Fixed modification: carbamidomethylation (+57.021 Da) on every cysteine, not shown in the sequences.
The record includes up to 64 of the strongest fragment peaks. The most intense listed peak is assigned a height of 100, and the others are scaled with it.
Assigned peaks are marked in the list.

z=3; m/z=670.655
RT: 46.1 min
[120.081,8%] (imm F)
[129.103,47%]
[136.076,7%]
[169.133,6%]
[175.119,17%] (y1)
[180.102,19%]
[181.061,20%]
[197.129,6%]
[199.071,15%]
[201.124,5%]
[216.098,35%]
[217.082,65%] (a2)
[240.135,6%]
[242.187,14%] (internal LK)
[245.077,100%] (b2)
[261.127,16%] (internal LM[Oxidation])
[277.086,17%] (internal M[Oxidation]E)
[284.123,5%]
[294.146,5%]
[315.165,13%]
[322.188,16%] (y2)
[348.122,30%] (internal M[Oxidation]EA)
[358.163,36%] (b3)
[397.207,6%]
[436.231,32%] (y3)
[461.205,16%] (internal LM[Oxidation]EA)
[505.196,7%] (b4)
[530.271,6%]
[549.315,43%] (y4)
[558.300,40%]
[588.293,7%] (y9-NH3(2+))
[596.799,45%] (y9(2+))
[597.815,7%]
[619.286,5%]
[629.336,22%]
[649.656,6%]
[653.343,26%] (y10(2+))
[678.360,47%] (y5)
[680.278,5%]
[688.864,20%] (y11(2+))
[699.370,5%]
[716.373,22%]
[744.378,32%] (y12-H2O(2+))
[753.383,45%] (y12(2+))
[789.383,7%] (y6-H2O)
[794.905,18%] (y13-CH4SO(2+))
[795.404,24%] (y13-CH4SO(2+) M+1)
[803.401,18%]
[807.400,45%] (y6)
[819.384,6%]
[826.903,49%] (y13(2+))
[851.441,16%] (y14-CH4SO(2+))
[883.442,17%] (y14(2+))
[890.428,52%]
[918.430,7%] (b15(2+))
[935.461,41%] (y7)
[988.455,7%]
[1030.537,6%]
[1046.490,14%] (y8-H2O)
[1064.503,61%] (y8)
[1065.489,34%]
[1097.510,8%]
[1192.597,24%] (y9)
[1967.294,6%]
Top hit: DELM[Oxidation]EALKEQEEINFR
Chance of being right: 0.99
Chemical formula: C85H136N22O32S; Calculated mass: 2008.9412 Da; Bonds covered: 14 of 15; From protein: Rab11 family-interacting protein 4 (RAB11FIP4, Q86YS3); Location: 598-613

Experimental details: The sample under study is from Homo sapiens. The digestion used trypsin. How were the ions fragmented? By HCD.